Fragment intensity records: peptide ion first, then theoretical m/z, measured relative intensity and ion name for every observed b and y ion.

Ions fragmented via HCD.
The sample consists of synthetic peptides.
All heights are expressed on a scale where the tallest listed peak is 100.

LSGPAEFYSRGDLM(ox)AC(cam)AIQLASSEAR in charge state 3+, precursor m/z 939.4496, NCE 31
175.119; 16 = y1
201.123; 8 = b2
246.156; 23 = y2
258.145; 1 = b3
275.135; 1 = y5^2
355.198; 1 = b4
375.199; 5 = y3
426.235; 4 = b5
431.225; 4 = y8^2
462.231; 13 = y4
487.767; 3 = y9^2
549.263; 39 = y5
555.277; 7 = b6
583.285; 2 = b11^2
620.300; 84 = y6
638.819; 3 = y12^2
640.799; 4 = b12^2
697.341; 5 = b13^2
702.346; 4 = b7
712.337; 4 = y13^2
733.384; 78 = y7
770.859; 8 = b14^2
806.377; 7 = b15^2
826.393; 2 = y15^2
861.442; 100 = y8
865.409; 4 = b8
886.393; 6 = b16^2
921.911; 8 = b17^2
932.954; 4 = y17^2
974.527; 47 = y9
976.470; 14 = y18^2
978.453; 3 = b18^2
1042.482; 3 = b19^2
1045.564; 33 = y10
1058.001; 23 = y19^2
1108.542; 4 = b10
1131.536; 31 = y20^2
1165.564; 3 = b11
1196.057; 18 = y21^2
1205.594; 20 = y11
1231.576; 7 = y22^2
1276.631; 25 = y12
1280.102; 7 = y23^2
1280.591; 20 = b12
1308.613; 11 = y24^2
1352.129; 9 = y25^2
1393.675; 6 = b13

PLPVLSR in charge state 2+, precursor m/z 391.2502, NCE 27
175.119; 2 = y1
211.144; 15 = b2
262.151; 1 = y2
286.182; 31 = y5^2
308.197; 1 = b3
342.724; 2 = y6^2
375.235; 10 = y3
407.265; 1 = b4
474.303; 6 = y4
571.356; 100 = y5
684.440; 4 = y6

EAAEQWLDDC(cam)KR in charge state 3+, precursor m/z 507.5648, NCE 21
175.119; 1 = y1
201.087; 26 = b2
232.126; 3 = y3^2
272.124; 1 = b3
289.639; 5 = y4^2
347.153; 23 = y5^2
403.695; 37 = y6^2
463.245; 1 = y3
496.735; 100 = y7^2
529.225; 1 = b5
560.764; 81 = y8^2
578.271; 2 = y4
625.285; 47 = y9^2
660.804; 55 = y10^2
693.298; 5 = y5
696.322; 5 = y11^2
715.305; 1 = b6
806.383; 2 = y6
992.462; 1 = y7

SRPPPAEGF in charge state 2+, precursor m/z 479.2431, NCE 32
166.086; 100 = y1
219.627; 12 = b4^2
223.108; 78 = y2
244.140; 42 = b2
268.153; 7 = b5^2
303.672; 4 = b6^2
341.193; 11 = b3
352.150; 5 = y3
368.193; 4 = b7^2
396.704; 8 = b8^2
438.246; 3 = b4
520.240; 7 = y5
535.299; 2 = b5
606.336; 67 = b6
617.293; 20 = y6
714.346; 32 = y7
735.378; 100 = b7
792.400; 60 = b8

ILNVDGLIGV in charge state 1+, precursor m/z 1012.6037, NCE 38
227.175; 83 = b2
341.218; 100 = b3
440.287; 12 = b4
612.335; 28 = b6
725.419; 10 = b7

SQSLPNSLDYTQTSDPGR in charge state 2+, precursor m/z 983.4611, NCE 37
175.119; 9 = y1
216.098; 27 = b2
303.130; 18 = b3
329.193; 100 = y3
632.300; 4 = y6
760.358; 4 = y7
861.406; 5 = y8
1024.469; 10 = y9
1139.496; 7 = y10
1252.580; 2 = y11
1339.612; 4 = y12
1453.655; 3 = y13
1550.708; 16 = y14
1750.824; 2 = y16

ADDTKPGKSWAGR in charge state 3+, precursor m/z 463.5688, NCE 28
175.119; 10 = y1
187.071; 39 = b2
302.098; 10 = b3
303.178; 26 = y3
403.146; 9 = b4
429.733; 60 = y8^2
489.257; 26 = y4
493.780; 27 = y9^2
544.304; 35 = y10^2
576.289; 27 = y5
601.817; 100 = y11^2
659.331; 74 = y12^2
813.410; 9 = b8
858.458; 32 = y8

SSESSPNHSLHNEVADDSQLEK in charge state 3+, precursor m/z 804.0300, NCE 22
147.113; 15 = y1
175.071; 10 = b2
276.155; 9 = y2
304.114; 14 = b3
391.146; 8 = b4
582.257; 40 = b11^2
604.330; 23 = y5
624.291; 8 = y11^2
639.279; 47 = b12^2
692.821; 20 = y12^2
703.800; 100 = b13^2
719.357; 8 = y6
753.334; 97 = b14^2
788.853; 48 = b15^2
792.879; 15 = y14^2
826.333; 11 = b8
834.384; 23 = y7
846.366; 22 = b16^2
861.408; 8 = y15^2
903.880; 34 = b17^2
905.421; 67 = y8
966.956; 81 = y17^2
1004.490; 26 = y9
1010.472; 27 = y18^2
1053.988; 27 = y19^2
1067.967; 12 = b20^2
1118.509; 9 = y20^2
1132.489; 23 = b21^2
1133.532; 26 = y10
1247.575; 17 = y11

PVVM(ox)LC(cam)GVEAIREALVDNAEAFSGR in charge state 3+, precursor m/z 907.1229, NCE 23
175.119; 17 = y1
197.128; 100 = b2
232.140; 24 = y2
296.197; 63 = b3
319.172; 13 = y3
443.232; 39 = b4
466.241; 13 = y4
537.278; 23 = y5
556.316; 30 = b5
666.321; 19 = y6
716.347; 21 = b6
737.358; 21 = y7
767.884; 10 = y14^2
771.394; 14 = b14^2
824.426; 11 = y15^2
851.401; 44 = y8
872.437; 18 = b8
877.471; 14 = b16^2
924.466; 14 = y17^2
934.984; 10 = b17^2
966.428; 15 = y9
1002.511; 28 = y19^2
1065.496; 16 = y10
1072.517; 9 = b10
1082.526; 24 = y20^2
1178.580; 12 = y11

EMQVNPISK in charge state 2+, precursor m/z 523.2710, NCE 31
147.113; 9 = y1
234.145; 36 = y2
261.090; 9 = b2
279.666; 3 = y5^2
347.229; 6 = y3
389.149; 9 = b3
393.229; 8 = y7^2
444.282; 100 = y4
458.750; 4 = y8^2
488.217; 1 = b4
558.325; 89 = y5
602.260; 1 = b5
657.393; 85 = y6
785.452; 57 = y7
916.492; 1 = y8